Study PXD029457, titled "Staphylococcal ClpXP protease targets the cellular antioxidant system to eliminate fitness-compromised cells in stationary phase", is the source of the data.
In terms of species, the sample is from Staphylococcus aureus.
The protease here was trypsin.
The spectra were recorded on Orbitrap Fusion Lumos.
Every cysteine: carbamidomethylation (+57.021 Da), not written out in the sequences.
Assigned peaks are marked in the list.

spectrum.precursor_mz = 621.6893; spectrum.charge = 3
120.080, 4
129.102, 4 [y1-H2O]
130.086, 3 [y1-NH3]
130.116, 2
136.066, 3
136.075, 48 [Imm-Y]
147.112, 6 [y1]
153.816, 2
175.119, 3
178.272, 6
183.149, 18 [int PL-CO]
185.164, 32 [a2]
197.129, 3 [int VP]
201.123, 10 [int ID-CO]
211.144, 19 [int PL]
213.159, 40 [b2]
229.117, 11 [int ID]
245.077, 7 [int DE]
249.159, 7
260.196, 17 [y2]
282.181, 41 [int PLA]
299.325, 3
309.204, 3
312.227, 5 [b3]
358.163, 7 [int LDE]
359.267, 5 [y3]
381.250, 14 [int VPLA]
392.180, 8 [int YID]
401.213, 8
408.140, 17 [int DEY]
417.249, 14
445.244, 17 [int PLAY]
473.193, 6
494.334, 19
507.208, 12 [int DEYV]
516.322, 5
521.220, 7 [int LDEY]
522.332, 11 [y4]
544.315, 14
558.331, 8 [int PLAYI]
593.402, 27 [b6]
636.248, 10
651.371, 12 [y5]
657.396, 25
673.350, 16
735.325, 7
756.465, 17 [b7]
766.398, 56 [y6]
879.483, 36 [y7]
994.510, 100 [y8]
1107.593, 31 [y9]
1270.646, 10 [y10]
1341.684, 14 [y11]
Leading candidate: VLVPLAYIDLDEYVLK
Confidence: likely
Other contenders: VIVPLAYIDLDEYVLK [unlikely]
These differ only by I and L, which have the same mass.
Precursor neutral mass: 1862.046 Da